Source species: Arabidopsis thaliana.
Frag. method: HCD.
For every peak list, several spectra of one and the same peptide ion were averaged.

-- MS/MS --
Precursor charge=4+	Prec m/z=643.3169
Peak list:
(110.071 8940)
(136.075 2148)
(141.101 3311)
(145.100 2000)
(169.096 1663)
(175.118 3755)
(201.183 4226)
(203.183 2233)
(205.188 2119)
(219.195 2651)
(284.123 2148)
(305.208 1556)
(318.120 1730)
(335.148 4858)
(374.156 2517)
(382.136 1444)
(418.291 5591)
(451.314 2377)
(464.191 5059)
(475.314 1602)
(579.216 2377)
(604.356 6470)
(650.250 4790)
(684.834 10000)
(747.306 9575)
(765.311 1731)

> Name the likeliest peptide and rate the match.
[iTRAQ8plex]-IGEPGQTHEDLAASLPADEC[Carbamidomethyl]R (near certain)

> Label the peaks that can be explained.
imm. H at 110.07, int. PA-CO at 141.10, int. PA at 169.10, y_1 at 175.12, int. GEP at 284.12, cleaved tag at 305.21, y_2-NH3 at 318.12, y_2 at 335.15, y_6^2 at 374.16, int. HED at 382.14, b_1 at 418.29, y_3 at 464.19, b_2 at 475.31, y_4 at 579.22, b_3 at 604.36, y_5 at 650.25, b_10^2 at 684.83, y_6 at 747.31